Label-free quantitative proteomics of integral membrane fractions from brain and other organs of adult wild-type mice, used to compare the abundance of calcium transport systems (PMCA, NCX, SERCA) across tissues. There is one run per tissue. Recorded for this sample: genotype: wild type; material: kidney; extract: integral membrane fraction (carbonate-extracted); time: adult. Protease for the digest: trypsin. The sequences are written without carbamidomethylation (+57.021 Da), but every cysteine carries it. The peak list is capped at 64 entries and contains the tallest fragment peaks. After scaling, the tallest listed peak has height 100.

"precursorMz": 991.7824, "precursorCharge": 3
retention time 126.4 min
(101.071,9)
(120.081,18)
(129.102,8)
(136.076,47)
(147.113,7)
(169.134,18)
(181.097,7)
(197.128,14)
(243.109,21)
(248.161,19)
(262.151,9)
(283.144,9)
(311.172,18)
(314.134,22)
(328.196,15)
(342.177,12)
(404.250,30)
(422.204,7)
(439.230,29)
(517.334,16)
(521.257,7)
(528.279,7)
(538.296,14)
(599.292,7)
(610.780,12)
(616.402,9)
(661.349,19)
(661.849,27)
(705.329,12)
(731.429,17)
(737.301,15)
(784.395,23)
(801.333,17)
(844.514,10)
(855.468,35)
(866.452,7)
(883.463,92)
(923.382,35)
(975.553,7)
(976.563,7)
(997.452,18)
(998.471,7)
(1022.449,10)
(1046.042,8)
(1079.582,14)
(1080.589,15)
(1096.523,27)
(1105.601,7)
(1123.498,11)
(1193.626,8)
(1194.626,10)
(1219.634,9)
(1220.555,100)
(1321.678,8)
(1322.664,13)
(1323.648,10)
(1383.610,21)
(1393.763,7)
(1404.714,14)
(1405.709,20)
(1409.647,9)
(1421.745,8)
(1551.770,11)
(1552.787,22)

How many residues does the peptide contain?
23 amino acid residues.

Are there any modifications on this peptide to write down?
No modifications to list.

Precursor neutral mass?
First m/z − 1.00728, then × 3: 2972.325 Da.

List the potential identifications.
1) FLQDHCPVVTETYYPTVWCWESR - 99%

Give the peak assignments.
101.071: immonium Q, 120.081: immonium F, 136.076: immonium Y, 262.151: y2, 599.292: b10++, 610.780: y9++, 705.329: b12-H2O++, 737.301: y5, 801.333: b6, 923.382: y6, 997.452: b8, 1022.449: y7, 1096.523: b9, 1123.498: y8, 1220.555: y9, 1383.610: y10, 1409.647: b12-H2O

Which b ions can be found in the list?
b6, b8, b9 and b10.

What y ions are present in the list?
y2, y5, y6, y7, y8, y9 and y10.

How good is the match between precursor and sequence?
The m/z should be 991.7827 in theory, so the error is -0.3 ppm.